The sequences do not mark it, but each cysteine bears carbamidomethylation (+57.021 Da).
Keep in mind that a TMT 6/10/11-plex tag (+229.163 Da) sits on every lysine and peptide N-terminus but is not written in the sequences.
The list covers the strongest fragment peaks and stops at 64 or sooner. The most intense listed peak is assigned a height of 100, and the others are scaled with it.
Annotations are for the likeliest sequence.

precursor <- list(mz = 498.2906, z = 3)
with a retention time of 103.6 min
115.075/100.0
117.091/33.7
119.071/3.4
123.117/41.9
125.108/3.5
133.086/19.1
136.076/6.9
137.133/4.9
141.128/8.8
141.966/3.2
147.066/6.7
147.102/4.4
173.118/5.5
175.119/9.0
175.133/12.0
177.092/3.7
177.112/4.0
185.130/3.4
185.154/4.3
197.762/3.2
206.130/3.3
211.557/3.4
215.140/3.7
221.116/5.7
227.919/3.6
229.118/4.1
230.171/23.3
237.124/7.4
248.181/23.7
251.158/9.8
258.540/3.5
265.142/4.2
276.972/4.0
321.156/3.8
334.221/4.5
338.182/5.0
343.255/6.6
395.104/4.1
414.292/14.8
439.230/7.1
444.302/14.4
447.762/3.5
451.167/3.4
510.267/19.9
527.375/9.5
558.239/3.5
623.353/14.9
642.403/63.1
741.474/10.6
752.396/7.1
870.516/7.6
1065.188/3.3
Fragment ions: 175.12 [y1 +R], 338.18 [y2 +Y], 439.23 [y3 +T], 510.27 [y4 +A], 623.35 [y5 +I], 752.40 [y6 +E], 343.26 [b1 +L], 414.29 [b2 +A], 527.38 [b3 +L], 642.40 [b4 +D], 741.47 [b5 +V], 870.52 [b6 +E], 321.16 [y2-NH3], 136.08 [immonium Y], 230.17 [cleaved tag]
Peptide call: LALDVEIATYR (99%)
Modifications: only the fixed ones | Precursor error: -0.0 ppm | Bonds covered: 10 of 10 | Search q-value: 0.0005 | Neutral mass: 1491.850 Da

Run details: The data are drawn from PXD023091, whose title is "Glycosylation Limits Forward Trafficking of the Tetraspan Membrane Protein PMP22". The sample analysed here came from Homo sapiens. The sample: strain: HEK293; material: cell lysate; treatment: anti-myc co-immunoprecipitation (PMP22 bait); extract: anti-myc immunoprecipitate; method: TMT 6-plex, MudPIT LC-MS/MS. For digestion, trypsin was used. Fragmentation: HCD.